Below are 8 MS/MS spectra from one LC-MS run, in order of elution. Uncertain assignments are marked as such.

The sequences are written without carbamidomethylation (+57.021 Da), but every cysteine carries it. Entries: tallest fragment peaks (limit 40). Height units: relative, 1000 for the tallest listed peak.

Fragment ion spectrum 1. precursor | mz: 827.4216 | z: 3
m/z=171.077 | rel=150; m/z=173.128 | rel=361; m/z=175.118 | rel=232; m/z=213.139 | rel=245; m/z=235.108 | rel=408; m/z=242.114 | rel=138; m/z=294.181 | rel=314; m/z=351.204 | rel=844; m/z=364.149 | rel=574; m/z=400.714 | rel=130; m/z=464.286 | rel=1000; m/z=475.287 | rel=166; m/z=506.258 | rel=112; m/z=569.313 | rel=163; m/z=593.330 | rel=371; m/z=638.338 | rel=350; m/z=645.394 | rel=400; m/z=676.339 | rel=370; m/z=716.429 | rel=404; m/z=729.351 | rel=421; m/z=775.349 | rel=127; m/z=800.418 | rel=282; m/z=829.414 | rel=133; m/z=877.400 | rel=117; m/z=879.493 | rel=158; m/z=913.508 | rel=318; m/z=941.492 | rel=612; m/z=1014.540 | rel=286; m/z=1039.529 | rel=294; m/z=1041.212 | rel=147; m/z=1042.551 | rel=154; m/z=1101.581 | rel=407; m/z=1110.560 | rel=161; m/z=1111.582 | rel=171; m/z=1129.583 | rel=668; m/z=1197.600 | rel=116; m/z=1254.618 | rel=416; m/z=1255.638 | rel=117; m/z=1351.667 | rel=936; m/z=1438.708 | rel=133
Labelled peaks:
y4: 475.287
y6: 645.394
y7: 716.429
y8: 879.493
y9: 1039.529
y10: 1110.560
y11: 1197.600
y12: 1254.618
y13: 1351.667
y13^2: 676.339
y14: 1438.708
b5: 569.313
b6: 729.351
b8: 941.492
b9: 1042.551
b10: 1129.583
b10-H2O: 1111.582
a8: 913.508
a10: 1101.581
int. YA: 235.108
int. SPG: 242.114
Leading candidate: NRIGQCVLTSPGSACYAGLKAD[Methyl]K
Conf.: more likely than not, 70%
Alternative assignments: NRIGQCVLTSPGSACYAGLK[Methyl]ADK [less likely, 20%]
Source protein: Formylmethanofuran--tetrahydromethanopterin formyltransferase (ffsA, A0A1I7NVB8)
Measured neutral mass: 2479.243 Da

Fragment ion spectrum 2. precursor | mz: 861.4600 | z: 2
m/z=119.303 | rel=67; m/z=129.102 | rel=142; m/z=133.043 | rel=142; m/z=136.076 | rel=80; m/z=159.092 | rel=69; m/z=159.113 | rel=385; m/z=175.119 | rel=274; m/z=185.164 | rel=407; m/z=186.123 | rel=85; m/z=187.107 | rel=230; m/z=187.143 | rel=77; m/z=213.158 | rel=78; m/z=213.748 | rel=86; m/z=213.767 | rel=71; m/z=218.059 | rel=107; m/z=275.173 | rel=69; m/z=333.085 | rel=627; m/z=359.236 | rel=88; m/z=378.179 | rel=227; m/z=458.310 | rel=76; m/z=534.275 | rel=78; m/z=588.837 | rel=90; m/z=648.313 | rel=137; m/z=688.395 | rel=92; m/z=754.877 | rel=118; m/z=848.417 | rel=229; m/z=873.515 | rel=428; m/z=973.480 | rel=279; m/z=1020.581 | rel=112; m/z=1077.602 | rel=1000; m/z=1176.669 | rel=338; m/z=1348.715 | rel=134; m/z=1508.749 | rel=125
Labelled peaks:
y1: 175.119
y3: 359.236
y4: 458.310
y6: 688.395
y8: 873.515
y9: 1020.581
y10: 1077.602
y11: 1176.669
y11^2: 588.837
y13: 1348.715
y14: 1508.749
y14^2: 754.877
b2: 213.158
a2: 185.164
int. GK: 186.123
int. CG: 218.059
int. CGD: 333.085
C(cam) immonium: 133.043
Leading candidate: LVCGDVGFGKTEVAIR picked at isotope +1
Conf.: about even, 50%
Alternative assignments: LVCGDVGFGKTEVALR picked at isotope +1 [about even, 50%]
Measured neutral mass: 1720.905 Da (M+1 peak)

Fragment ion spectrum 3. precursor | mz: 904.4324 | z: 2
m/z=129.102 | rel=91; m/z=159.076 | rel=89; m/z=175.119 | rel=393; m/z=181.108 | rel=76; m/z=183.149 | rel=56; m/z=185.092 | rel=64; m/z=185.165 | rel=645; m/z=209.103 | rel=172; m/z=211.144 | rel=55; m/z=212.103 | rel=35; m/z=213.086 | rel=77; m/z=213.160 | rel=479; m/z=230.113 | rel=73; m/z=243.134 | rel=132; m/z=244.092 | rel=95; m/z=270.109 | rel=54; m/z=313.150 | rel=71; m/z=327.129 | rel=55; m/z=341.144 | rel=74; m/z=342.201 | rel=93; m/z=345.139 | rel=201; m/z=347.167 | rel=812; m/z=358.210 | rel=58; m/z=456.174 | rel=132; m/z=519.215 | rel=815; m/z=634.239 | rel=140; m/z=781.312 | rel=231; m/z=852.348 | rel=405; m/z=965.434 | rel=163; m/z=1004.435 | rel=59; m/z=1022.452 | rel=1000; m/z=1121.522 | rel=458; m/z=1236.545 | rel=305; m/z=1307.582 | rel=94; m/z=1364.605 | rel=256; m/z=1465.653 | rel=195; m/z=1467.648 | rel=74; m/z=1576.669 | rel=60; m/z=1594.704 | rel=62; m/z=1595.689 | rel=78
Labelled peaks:
y1: 175.119
y3: 347.167
y5: 519.215
y6: 634.239
y7: 781.312
y8: 852.348
y9: 965.434
y10: 1022.452
y11: 1121.522
y12: 1236.545
y13: 1307.582
y14: 1364.605
y15: 1465.653
y16: 1594.704
b2: 213.160
b3: 342.201
y10-H2O: 1004.435
a2: 185.165
int. TG: 159.076
int. TGA-H2O: 212.103
int. TGA: 230.113
int. LE: 243.134
int. GAD: 244.092
int. TGAD: 345.139
Leading candidate: VLETGADVGLAFDGDGDR picked at isotope +1
Conf.: almost certain, 99%
Alternative assignments: none
Theoretical neutral mass: 1805.8432 Da
Source protein: Phosphomannomutase / phosphoglucomutase (SAMN04488557_4163, A0A1I7NWU2)
Measured neutral mass: 1806.850 Da (M+1 peak)
Residues the ladder does not order: V1-L2, G14-D15, G16-D17

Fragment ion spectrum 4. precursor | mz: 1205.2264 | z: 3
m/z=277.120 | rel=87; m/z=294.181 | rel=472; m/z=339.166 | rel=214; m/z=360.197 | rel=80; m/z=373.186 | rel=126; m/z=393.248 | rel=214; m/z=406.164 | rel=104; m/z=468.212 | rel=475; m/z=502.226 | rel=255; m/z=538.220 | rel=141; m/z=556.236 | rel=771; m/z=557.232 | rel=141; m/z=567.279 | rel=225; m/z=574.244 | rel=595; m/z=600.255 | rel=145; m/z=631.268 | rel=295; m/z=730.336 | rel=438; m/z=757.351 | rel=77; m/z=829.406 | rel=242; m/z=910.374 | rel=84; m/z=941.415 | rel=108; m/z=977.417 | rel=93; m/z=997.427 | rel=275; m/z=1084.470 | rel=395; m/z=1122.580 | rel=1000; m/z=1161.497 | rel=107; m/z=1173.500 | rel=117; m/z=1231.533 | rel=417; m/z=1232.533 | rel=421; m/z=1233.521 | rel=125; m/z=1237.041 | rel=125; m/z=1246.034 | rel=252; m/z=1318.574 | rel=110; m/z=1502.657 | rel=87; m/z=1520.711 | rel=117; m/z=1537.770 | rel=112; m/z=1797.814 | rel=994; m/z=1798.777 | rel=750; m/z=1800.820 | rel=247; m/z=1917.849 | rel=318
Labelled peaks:
y2: 294.181
y3: 393.248
y9: 1122.580
y13: 1537.770
b5: 574.244
b11: 1173.500
b18^2: 941.415
y14-NH3^2: 829.406
b5-H2O: 556.236
b24-H2O^2: 1237.041
int. PQF: 373.186
int. PQFE: 502.226
int. PQFEE: 631.268
int. PQFEEV: 730.336
Leading candidate: ENSKDPGSKDDGGNLGYFGHGQMVPQFEEVVFK picked at isotope +1
Conf.: less likely, 30%
Alternative assignments: ENSKDPGSKDDGGNLGYFGHGQMVPQFEDIVFK picked at isotope +1 [less likely, 25%]; ENSKDPGSKDDGGN[Deamidated]LGYFGHGQMVPQFEDIVFK [less likely, 5%]
Measured neutral mass: 3612.657 Da (M+1 peak)

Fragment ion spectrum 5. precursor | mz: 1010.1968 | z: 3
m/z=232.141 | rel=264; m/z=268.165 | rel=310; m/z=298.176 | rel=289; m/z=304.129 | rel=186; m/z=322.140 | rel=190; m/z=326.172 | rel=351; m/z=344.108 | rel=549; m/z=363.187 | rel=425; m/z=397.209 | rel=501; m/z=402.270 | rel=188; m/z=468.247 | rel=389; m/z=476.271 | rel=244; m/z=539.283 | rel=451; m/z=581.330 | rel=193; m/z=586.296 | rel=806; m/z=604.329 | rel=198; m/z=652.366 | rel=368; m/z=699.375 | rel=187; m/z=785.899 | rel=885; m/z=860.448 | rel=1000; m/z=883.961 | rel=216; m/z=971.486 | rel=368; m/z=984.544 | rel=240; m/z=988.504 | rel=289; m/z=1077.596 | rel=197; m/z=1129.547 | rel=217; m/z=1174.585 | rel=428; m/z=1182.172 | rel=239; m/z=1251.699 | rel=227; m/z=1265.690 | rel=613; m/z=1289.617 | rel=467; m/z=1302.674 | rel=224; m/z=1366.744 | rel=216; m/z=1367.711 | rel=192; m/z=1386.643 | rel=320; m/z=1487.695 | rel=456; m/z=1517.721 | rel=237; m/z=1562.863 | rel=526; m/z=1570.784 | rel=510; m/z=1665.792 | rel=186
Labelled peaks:
y3: 363.187
y4: 476.271
y5: 604.329
y8: 860.448
y9: 988.504
y10: 1174.585
y11: 1289.617
y13: 1517.721
y9-NH3: 971.486
int. PVE: 326.172
int. PVEA: 397.209
int. PVEAA: 468.247
int. PVEAAI: 581.330
Leading candidate: QPVEAAIAAGKDVLFDIDWQGAQQLSEK picked at isotope +1
Conf.: highly likely, 85%
Alternative assignments: none
Theoretical neutral mass: 3026.5349 Da
Measured neutral mass: 3027.569 Da (M+1 peak)
Residues the ladder does not order: Q1-F15, D16-I17, G21-Q23, S26-K28

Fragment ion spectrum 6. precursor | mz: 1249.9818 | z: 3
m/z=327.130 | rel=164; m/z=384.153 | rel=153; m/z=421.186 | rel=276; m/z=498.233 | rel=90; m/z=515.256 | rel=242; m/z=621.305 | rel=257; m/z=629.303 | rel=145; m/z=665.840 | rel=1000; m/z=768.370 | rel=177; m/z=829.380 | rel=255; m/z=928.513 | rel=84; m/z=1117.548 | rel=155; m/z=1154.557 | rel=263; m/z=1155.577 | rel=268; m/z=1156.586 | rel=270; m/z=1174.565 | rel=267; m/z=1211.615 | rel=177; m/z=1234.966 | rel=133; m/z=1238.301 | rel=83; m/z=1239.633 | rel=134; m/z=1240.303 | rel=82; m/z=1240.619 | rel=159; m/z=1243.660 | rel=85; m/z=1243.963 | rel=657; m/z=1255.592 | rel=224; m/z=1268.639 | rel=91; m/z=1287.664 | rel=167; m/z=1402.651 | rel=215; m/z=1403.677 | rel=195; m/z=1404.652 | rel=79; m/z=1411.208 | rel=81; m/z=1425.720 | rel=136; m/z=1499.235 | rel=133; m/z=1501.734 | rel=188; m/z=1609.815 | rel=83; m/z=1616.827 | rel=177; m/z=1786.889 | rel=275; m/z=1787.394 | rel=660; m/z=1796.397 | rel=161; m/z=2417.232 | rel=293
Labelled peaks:
y4: 515.256
y5: 629.303
y9: 1117.548
y10: 1174.565
y11^2: 665.840
y22^2: 1268.639
b9: 928.513
b12: 1211.615
b23: 2417.232
b30^2: 1616.827
b33^2: 1786.889
y4-NH3: 498.233
y27-H2O^2: 1501.734
y33-NH3^2: 1787.394
precursor-H2O^3: 1243.660
precursor-NH3^3: 1243.963
Leading candidate: RTGVLISNSPGEAVAYAIFNLQDRGPFMINPQDR picked at isotope +1
Conf.: about even, 60%
Alternative assignments: none
Measured neutral mass: 3746.924 Da (M+1 peak)

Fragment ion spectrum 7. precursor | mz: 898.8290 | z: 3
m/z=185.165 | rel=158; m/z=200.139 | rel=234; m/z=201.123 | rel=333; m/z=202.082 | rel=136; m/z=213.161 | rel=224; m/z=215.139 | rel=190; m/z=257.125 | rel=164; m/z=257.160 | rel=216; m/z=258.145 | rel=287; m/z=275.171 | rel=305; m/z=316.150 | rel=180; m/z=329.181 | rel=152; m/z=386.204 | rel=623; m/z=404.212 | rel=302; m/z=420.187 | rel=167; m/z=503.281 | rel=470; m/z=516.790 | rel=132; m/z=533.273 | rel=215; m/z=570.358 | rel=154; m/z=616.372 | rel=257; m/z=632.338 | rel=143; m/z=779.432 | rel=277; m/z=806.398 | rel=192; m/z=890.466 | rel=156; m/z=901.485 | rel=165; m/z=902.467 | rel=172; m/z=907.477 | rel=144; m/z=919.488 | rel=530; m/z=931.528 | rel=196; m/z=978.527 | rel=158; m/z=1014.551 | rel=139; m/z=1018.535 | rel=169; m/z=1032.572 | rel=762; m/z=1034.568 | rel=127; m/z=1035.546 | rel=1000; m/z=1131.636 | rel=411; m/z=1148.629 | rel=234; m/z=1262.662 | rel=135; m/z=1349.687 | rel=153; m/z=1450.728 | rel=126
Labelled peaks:
y2: 275.171
y7: 907.477
y8: 978.527
y9: 1035.546
y10: 1148.629
y11: 1262.662
y12: 1349.687
y13: 1450.728
b2: 201.123
b3: 316.150
b7: 806.398
b8: 919.488
b9: 1032.572
b9^2: 516.790
b10: 1131.636
y2-H2O: 257.160
y2-NH3: 258.145
y7-NH3: 890.466
y9-NH3: 1018.535
b8-H2O: 901.485
b8-NH3: 902.467
b9-H2O: 1014.551
int. IV-CO: 185.165
int. SN: 202.082
int. IV: 213.161
int. TL: 215.139
int. NTL: 329.181
Leading candidate: TVDFKNTLIVLTSNIGAE[Methyl]YLVNQK
Conf.: more likely than not, 80%
Alternative assignments: none
Measured neutral mass: 2693.465 Da

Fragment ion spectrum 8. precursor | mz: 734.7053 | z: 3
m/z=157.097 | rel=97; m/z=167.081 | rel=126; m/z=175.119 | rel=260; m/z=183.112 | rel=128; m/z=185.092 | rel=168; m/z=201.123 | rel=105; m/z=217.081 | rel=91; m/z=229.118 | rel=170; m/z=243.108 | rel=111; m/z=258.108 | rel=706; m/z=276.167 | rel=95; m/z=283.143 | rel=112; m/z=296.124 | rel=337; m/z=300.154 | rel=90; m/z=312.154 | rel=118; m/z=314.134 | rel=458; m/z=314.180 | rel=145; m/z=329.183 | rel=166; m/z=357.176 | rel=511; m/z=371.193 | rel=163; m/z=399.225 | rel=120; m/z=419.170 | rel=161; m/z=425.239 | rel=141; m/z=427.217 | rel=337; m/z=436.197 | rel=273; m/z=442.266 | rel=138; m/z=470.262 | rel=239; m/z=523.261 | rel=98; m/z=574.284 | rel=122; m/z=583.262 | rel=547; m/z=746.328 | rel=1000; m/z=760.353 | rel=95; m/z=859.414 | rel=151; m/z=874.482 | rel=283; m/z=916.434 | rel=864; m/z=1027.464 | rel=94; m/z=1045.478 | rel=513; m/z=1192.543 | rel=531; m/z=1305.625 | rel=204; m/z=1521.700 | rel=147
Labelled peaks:
y1: 175.119
y2: 276.167
y3: 436.197
y4: 583.262
y5: 746.328
y6: 859.414
y7: 916.434
y8: 1045.478
y9: 1192.543
y10: 1305.625
y12: 1521.700
b3: 258.108
b4: 357.176
b5: 470.262
y3-NH3: 419.170
y8-H2O: 1027.464
a4: 329.183
a5: 442.266
int. PS-CO: 157.097
int. PS-H2O: 167.081
int. PS: 185.092
int. Q[Deamidated]V-CO: 201.123
int. SE: 217.081
int. Q[Deamidated]V: 229.118
int. PSE-H2O: 296.124
int. AQ[Deamidated]V: 300.154
int. PSE: 314.134
int. LPSE: 427.217
int. PSELF: 574.284
Leading candidate: GAQ[Deamidated]VILPSELFEGIYFCTR picked at isotope +1
Conf.: highly likely, 90%
Alternative assignments: none
Theoretical neutral mass: 2200.0874 Da
Source protein: N-carbamoylputrescine amidase (HYPDE_40043, N0BBN0)
Measured neutral mass: 2201.094 Da (M+1 peak)
Residues the ladder does not order: G1-Q3, L6-P7, S8-E9

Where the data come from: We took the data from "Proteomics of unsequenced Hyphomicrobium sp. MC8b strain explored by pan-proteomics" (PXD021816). The biological material was derived from Hyphomicrobium sp. MC8b. Differential label-free shotgun proteomics of the unsequenced dichloromethane-degrading bacterium Hyphomicrobium sp. MC8b grown with dichloromethane or methanol as sole carbon source (five biological replicates each in the study), searched against a pan-proteome database of 13 Hyphomicrobium genomes. The aim was to identify proteins needed for dichloromethane degradation, notably the DcmA dehalogenase. Cell pellets lysed in LDS buffer with bead beating; short SDS-PAGE, single gel band in-gel trypsin digestion; nanoLC C18 90-min gradient on Q Exactive HF, Top20 data-dependent HCD, label-free quantification. Recorded for this sample: strain: MC8b; material: cells; medium: mineral minimal medium; time: exponential phase; genome: PRJEB40967. The protein sample was treated with trypsin for digestion. MS/MS acquired on Q Exactive HF.